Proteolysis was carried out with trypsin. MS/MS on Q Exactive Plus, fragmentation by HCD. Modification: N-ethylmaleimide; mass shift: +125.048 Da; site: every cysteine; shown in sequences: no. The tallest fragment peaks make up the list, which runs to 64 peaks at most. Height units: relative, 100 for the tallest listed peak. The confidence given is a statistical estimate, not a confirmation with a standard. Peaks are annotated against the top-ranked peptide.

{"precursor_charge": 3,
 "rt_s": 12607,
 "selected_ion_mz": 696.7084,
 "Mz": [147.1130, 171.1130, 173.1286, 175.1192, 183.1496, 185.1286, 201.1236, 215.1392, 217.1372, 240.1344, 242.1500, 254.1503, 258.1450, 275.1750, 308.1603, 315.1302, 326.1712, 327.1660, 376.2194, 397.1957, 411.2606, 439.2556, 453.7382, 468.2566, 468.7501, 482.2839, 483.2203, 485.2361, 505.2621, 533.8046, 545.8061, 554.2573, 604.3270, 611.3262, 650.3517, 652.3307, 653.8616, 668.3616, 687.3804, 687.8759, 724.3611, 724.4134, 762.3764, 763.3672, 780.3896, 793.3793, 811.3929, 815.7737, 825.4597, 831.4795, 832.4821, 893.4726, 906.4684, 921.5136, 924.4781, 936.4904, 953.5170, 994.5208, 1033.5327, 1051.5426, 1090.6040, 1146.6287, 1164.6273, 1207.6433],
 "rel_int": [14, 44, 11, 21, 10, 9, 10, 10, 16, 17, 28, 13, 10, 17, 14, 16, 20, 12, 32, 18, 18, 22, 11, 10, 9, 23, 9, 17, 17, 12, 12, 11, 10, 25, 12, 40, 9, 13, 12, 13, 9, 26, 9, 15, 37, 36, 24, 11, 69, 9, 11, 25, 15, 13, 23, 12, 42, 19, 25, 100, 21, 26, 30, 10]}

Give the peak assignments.
y1 = 147.1130 | y2 = 275.1750 | y3 = 376.2194 | y4 = 505.2621 | y5 = 652.3307 | y6 = 780.3896 | y7 = 893.4726 | y8 = 994.5208 | y9 = 1051.5426 | y10 = 1164.6273 | b2 = 171.1130 | b3 = 242.1500 | b6 = 485.2361 | b9 = 724.3611 | b10 = 811.3929 | b11 = 924.4781 | y2-NH3 = 258.1450 | y6-H2O = 762.3764 | y6-NH3 = 763.3672 | y9-H2O = 1033.5327 | b10-H2O = 793.3793 | b11-H2O = 906.4684 | int SL-CO = 173.1286 | int SL = 201.1236 | int TL = 215.1392 | int PAA = 240.1344 | int AGAD = 315.1302 | int PAAS = 327.1660

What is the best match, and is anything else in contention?
VAAGADPAASLLGTLQFETQK [very likely, 90%]